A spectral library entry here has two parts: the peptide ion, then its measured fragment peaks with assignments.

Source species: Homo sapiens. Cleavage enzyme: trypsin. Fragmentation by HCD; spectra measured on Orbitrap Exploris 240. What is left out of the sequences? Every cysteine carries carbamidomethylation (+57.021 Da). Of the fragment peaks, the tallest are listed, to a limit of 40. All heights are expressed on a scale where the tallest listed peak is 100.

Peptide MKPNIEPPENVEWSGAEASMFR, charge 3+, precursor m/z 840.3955
x:129.102 | i:40
x:130.065 | i:15
x:136.075 | i:24
x:159.091 | i:46 | annotation:Imm-W
x:175.119 | i:7 | annotation:y1
x:212.102 | i:11 | annotation:internal PN
x:260.143 | i:15 | annotation:b2
x:322.185 | i:7 | annotation:y2
x:325.186 | i:9 | annotation:internal PNI
x:438.199 | i:13 | annotation:internal PPEN
x:454.228 | i:26 | annotation:internal PNIE
x:465.282 | i:9
x:540.258 | i:16 | annotation:y4
x:571.256 | i:8 | annotation:y10 2+
x:575.779 | i:18 | annotation:b10 2+
x:611.300 | i:37 | annotation:y5
x:625.312 | i:15 | annotation:b11 2+
x:666.311 | i:18 | annotation:internal PPENVE
x:689.833 | i:12 | annotation:b12 2+
x:713.365 | i:27 | annotation:b6
x:727.693 | i:10
x:728.034 | i:24
x:740.337 | i:31 | annotation:y6
x:783.376 | i:7
x:811.372 | i:18 | annotation:y7
x:868.394 | i:93 | annotation:y8
x:891.421 | i:14
x:893.436 | i:8
x:903.906 | i:28 | annotation:y16 2+
x:950.479 | i:8
x:955.428 | i:100 | annotation:y9
x:1036.514 | i:13 | annotation:b9
x:1091.062 | i:10
x:1091.549 | i:25
x:1119.524 | i:8
x:1141.506 | i:72 | annotation:y10
x:1150.555 | i:22 | annotation:b10
x:1249.624 | i:11 | annotation:b11
x:1270.546 | i:33 | annotation:y11
x:1378.664 | i:30 | annotation:b12
Estimated confidence: almost certain, 99%

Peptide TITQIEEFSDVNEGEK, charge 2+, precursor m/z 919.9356
x:147.112 | i:5 | annotation:y1
x:187.144 | i:49 | annotation:a2
x:212.103 | i:5 | annotation:internal TQ-H2O
x:214.154 | i:5
x:215.139 | i:40 | annotation:b2
x:230.113 | i:53 | annotation:internal TQ
x:242.152 | i:4
x:298.176 | i:8 | annotation:b3-H2O
x:315.202 | i:5
x:316.187 | i:9 | annotation:b3
x:333.176 | i:11 | annotation:y3
x:343.198 | i:12 | annotation:internal ITQ
x:426.234 | i:22 | annotation:b4-H2O
x:444.246 | i:24 | annotation:b4
x:462.222 | i:7 | annotation:y4
x:472.242 | i:6 | annotation:internal TQIE
x:539.321 | i:8 | annotation:b5-H2O
x:557.330 | i:14 | annotation:b5
x:576.262 | i:22 | annotation:y5
x:601.277 | i:5
x:675.331 | i:17 | annotation:y6
x:753.343 | i:8 | annotation:y13-H2O 2+
x:790.355 | i:15 | annotation:y7
x:803.870 | i:4 | annotation:y14-H2O 2+
x:812.868 | i:6 | annotation:y14 2+
x:815.414 | i:5 | annotation:b7
x:870.507 | i:4
x:877.387 | i:41 | annotation:y8
x:1024.457 | i:45 | annotation:y9
x:1135.504 | i:4
x:1153.500 | i:44 | annotation:y10
x:1264.533 | i:15 | annotation:y11-H2O
x:1282.539 | i:100 | annotation:y11
x:1395.630 | i:52 | annotation:y12
x:1396.613 | i:19
x:1506.677 | i:7 | annotation:b13
x:1523.691 | i:10 | annotation:y13
x:1524.664 | i:5
x:1624.713 | i:21 | annotation:y14
x:1625.755 | i:9
Estimated confidence: almost certain, 99%